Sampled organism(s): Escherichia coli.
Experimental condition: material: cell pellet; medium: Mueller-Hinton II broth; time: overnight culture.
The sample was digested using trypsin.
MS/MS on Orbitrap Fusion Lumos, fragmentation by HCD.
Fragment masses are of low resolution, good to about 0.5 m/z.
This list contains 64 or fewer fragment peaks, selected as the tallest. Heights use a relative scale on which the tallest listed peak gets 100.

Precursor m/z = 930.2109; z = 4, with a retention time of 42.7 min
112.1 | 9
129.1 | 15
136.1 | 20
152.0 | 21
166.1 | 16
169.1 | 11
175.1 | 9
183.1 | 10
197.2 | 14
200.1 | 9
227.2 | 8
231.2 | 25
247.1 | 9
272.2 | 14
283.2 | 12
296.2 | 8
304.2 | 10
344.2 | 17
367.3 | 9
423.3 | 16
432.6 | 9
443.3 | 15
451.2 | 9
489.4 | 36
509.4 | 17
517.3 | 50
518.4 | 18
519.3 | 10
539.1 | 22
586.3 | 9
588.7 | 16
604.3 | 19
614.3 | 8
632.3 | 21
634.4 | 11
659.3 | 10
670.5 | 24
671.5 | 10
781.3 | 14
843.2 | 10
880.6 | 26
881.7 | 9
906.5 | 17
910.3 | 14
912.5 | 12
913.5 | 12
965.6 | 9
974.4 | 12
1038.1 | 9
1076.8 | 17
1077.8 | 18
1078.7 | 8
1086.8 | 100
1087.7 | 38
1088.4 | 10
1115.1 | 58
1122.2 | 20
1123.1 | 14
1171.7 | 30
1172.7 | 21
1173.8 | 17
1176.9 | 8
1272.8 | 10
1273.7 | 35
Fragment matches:
y1	175.1
b2	231.2
y2	272.2
b3	344.2
b4	443.3
b9^2+	489.4
y9^2+	509.4
y5	517.3
y5 iso1	518.4
b10^2+	539.1
b11^2+	588.7
y6-H2O	614.3
y6	632.3
y12^2+	659.3
b6	670.5
b6 iso1	671.5
b8	880.6
b8 iso1	881.7
y18^2+	1038.1
b10	1076.8
y19^2+	1086.8
y20^2+	1122.2
Possible peptides:
  TELVKVPLPVVAQTAPEQQEENNADNRDN[Deamidated]GGMPR: 0.95
Chemical formula: C155H253N47O57S | Monoisotopic mass: 3716.8064 Da | Precursor error: +2.2 ppm | Bonds covered: 17 of 33 | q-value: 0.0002 | Order not shown by the fragments: T1-E2, K5-V6, P7-L8, A12-T14, E17-N22, N23-D25, N26-D28, G30-M32